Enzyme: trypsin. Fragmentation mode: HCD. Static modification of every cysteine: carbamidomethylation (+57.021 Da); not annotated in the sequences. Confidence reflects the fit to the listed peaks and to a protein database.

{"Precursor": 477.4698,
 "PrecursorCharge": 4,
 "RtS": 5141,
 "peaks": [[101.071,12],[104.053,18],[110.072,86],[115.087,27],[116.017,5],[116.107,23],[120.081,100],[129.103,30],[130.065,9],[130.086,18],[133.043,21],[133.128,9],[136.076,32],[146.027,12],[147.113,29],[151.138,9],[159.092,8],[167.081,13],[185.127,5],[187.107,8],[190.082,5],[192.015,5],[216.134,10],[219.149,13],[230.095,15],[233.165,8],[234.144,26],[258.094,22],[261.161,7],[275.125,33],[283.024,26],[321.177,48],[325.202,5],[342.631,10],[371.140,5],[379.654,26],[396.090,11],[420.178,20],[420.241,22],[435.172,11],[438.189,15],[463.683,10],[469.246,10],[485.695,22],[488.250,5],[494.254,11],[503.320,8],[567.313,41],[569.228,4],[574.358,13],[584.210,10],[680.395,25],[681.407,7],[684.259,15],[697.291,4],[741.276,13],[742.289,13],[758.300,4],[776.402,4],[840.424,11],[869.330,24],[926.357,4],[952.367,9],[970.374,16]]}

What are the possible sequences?
HHYMDGQTPCLFVSSK
Assignment confidence: 99%

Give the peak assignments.
101.071 (imm. Q); 104.053 (imm. M); 110.072 (imm. H); 120.081 (imm. F); 129.103 (y1-H2O); 130.086 (y1-NH3); 133.043 (imm. C(cam)); 136.076 (imm. Y); 147.113 (y1); 187.107 (VS internal); 216.134 (y2-H2O); 233.165 (LF-CO internal); 234.144 (y2); 261.161 (LF internal); 275.125 (b2); 321.177 (y3); 342.631 (b5(2+)); 371.140 (b6(2+)); 420.178 (b3-H2O); 420.241 (y4); 435.172 (b7(2+)); 438.189 (b3); 469.246 (y8(2+)); 485.695 (b8(2+)); 567.313 (y5); 569.228 (b4); 680.395 (y6); 684.259 (b5); 741.276 (b6); 840.424 (y7); 869.330 (b7); 952.367 (b8-H2O); 970.374 (b8)

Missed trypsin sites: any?
Count: 0.

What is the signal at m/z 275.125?
The annotation at m/z 275.125 is b2, which stands for the first 2 residues (HH), charge 1+.

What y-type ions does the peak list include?
y1, y2, y3, y4, y5, y6, y7 and y8.